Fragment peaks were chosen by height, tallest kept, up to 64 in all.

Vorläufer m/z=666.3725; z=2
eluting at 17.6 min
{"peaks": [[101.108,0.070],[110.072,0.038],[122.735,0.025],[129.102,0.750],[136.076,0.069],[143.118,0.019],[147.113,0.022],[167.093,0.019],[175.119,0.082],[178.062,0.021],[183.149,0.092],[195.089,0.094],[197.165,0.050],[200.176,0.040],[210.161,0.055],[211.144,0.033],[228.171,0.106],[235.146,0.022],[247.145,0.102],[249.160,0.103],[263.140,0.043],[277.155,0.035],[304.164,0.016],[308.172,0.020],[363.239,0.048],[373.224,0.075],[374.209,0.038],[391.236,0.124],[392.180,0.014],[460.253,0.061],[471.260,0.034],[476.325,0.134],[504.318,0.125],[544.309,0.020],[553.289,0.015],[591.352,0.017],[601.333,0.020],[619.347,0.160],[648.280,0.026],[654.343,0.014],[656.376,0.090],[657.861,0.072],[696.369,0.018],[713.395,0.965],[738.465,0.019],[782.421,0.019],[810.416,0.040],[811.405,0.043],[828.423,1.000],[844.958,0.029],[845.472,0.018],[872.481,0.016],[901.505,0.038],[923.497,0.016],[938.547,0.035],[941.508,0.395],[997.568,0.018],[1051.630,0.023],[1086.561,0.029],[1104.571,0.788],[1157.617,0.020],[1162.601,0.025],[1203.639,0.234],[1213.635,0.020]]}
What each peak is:
ion	m/z
a1	101.108
imm. Y	136.076
y1	175.119
a2	200.176
b2-H2O	210.161
b2-NH3	211.144
b2	228.171
internal VY-CO	235.146
internal YI-CO	249.160
internal VY	263.140
internal YI	277.155
y2	304.164
a3	363.239
b3-H2O	373.224
b3-NH3	374.209
b3	391.236
internal YIN(+0.98)	392.180
y4	460.253
y9^2+	471.260
a4	476.325
b4	504.318
a5	591.352
b5-H2O	601.333
b5	619.347
y6	656.376
prec-NH3^2+	657.861
y7-NH3	696.369
y7	713.395
y8-H2O	810.416
y8	828.423
y9-H2O	923.497
y9	941.508
y10-H2O	1086.561
y10	1104.571
b11	1157.617
y11	1203.639
Peptide call: KVYIN(+0.98)GPVGVER
Match probability: 99%
PTMs: deamidation on N5
Calculated mass: 1330.7245 Da
Precursor mass error: +4.5 ppm
From protein: Small ribosomal subunit protein eS19 (rps19e, Q6M0W2)
Protein positions: 60-71
Organism: Methanococcus maripaludis
Order not shown by the fragments: P7-V8, G9-V10

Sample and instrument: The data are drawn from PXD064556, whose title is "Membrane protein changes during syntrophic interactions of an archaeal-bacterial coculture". Species in the dataset: Nitratidesulfovibrio vulgaris str. Hildenborough and Methanococcus maripaludis S2. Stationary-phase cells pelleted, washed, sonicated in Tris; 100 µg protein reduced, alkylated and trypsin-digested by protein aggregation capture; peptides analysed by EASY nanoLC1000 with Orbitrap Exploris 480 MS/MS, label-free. Sample conditions: treatment: monoculture; material: whole cells; medium: CCMA medium, anaerobic, 37 °C; time: stationary phase. The protease here was trypsin. How were the spectra acquired? On Orbitrap Exploris 480, using HCD.